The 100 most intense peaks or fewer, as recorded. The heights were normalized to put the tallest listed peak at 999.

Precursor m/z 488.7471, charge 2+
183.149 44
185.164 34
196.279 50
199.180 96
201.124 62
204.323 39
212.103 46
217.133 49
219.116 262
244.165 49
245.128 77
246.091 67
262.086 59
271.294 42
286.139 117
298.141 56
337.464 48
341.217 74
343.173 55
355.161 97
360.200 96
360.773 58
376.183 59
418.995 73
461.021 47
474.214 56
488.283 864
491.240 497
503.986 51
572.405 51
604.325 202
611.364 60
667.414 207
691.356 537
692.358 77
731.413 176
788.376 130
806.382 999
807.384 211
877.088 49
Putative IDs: {"GIDSIMNAR": "99%"}
Mods: none | Chemical formula: C39H69N13O14S | Calculated mass: 975.4808 Da | Mass error: -1.1 ppm | Explained intensity: 54% | Backbone bonds with an ion: 5 of 8 | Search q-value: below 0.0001 | Source protein: N-acetyltransferase domain-containing protein (CT0983, Q8KDR2) | Protein positions: 350-358 | Species: Chlorobaculum tepidum | Neutral mass: 975.480 Da | Stretches of unproven order: G1-I2, N7-R9
Annotation: 201.12 (int(SI)); 246.09 (int(MN)); 286.14 (b3+); 343.17 (y3-NH3+); 355.16 (b4-H2O+); 360.20 (y3+); 474.21 (y4-NH3+); 491.24 (y4+); 604.33 (y5+); 691.36 (y6+); 692.36 (y6+ M+1); 788.38 (y7-H2O+); 806.38 (y7+); 807.38 (y7+ M+1)

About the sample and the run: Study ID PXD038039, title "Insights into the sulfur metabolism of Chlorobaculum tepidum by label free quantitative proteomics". Organism of origin: Chlorobaculum tepidum TLS. Digestion enzyme: trypsin. Fragmentation was carried out by HCD.